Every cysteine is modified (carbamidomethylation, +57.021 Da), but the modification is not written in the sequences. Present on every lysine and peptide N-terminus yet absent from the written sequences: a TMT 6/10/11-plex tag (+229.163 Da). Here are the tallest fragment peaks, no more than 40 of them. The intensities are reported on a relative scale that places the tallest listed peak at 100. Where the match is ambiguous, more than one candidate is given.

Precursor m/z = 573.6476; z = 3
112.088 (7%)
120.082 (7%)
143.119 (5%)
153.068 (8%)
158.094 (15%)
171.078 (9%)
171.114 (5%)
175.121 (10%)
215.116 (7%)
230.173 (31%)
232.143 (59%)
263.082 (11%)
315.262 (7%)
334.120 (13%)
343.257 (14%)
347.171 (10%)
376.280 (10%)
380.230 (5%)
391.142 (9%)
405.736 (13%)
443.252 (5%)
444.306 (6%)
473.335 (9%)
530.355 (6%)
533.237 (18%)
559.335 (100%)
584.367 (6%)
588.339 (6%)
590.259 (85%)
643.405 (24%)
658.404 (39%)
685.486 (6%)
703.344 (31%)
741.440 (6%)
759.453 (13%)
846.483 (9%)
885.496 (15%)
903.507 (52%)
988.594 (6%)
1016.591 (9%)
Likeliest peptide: ITDVTSGLLGGEDGR (99%)
Elemental formula: C69[13C]4H124N19[15N]O27 | Monoisotopic mass: 1717.9049 Da | Matched intensity: 79% | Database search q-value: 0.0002 | Stretches of unproven order: G11-E12
Fragment assignments:
112.088  Imm-R-NH3
143.119  int GL-CO
158.094  y1-NH3
171.114  int GL
175.121  y1
215.116  y2-NH3
230.173  intact tag
232.143  y2
315.262  a1
343.257  b1
347.171  y3
444.306  b2
533.237  y5
559.335  b3
590.259  y6
658.404  b4
703.344  y7
741.440  b5-H2O
759.453  b5
846.483  b6
885.496  b7-H2O
903.507  b7
988.594  a8
1016.591  b8

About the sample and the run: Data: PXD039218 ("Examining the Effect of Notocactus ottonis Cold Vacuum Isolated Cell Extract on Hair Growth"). Topical application of a cactus (Notocactus ottonis) cell extract, minoxidil (positive control) or vehicle was tested for hair growth in mice. Back skin was sampled at 1, 2 and 3 weeks for TMT-based proteomics. Experimental condition: organism: Mus musculus; material: skin; treatment: vehicle (propylene glycol, ethanol, water); time: 1 week; fraction: 4. Enzymatic digestion was performed using trypsin. Acquisition: HCD on Q Exactive.